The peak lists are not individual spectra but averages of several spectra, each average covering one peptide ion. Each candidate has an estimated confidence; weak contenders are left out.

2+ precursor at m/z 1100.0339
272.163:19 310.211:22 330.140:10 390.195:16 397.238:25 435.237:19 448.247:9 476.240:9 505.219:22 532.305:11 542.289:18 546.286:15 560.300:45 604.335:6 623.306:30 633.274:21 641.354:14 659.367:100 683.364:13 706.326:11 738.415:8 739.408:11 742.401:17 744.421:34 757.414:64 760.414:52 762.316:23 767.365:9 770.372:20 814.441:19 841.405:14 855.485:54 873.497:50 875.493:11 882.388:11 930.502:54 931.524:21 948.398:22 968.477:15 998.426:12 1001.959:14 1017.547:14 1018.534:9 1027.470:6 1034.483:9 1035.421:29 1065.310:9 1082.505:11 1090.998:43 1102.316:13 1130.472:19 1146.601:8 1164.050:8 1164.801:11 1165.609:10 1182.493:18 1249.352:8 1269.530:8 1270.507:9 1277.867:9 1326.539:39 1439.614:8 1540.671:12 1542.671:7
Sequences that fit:
1. PVLSYVTLGSFSWEQDNEK (confidence 99%)
PTMs: none; Formula: C100H147N23O33
Interpreted peaks:
272.163 19 ?
310.211 22 b3
330.140 10 ?
390.195 16 y3
397.238 25 b4
435.237 19 ?
448.247 9 ?
476.240 9 ?
505.219 22 y4
532.305 11 a5
542.289 18 b5-H2O
546.286 15 ?
560.300 45 b5
604.335 6 ?
623.306 30 ?
633.274 21 y5
641.354 14 b6-H2O
659.367 100 b6
683.364 13 ?
706.326 11 ?
738.415 8 ?
739.408 11 ?
742.401 17 b7-H2O
744.421 34 ?
757.414 64 ?
760.414 52 b7
762.316 23 y6
767.365 9 ?
770.372 20 ?
814.441 19 ?
841.405 14 ?
855.485 54 b8-H2O
873.497 50 b8
875.493 11 ?
882.388 11 ?
930.502 54 ?
931.524 21 ?
948.398 22 y7
968.477 15 ?
998.426 12 ?
1001.959 14 y17^2
1017.547 14 b10
1018.534 9 b10 13C
1027.470 6 ?
1034.483 9 ?
1035.421 29 y8
1065.310 9 ?
1082.505 11 ?
1090.998 43 ?
1102.316 13 ?
1130.472 19 ?
1146.601 8 b11-H2O
1164.050 8 ?
1164.801 11 ?
1165.609 10 ?
1182.493 18 y9
1249.352 8 ?
1269.530 8 y10
1270.507 9 ?
1277.867 9 ?
1326.539 39 y11
1439.614 8 y12
1540.671 12 y13
1542.671 7 ?

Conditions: Sample organism: Zea mays. Precursor fragmentation: CID.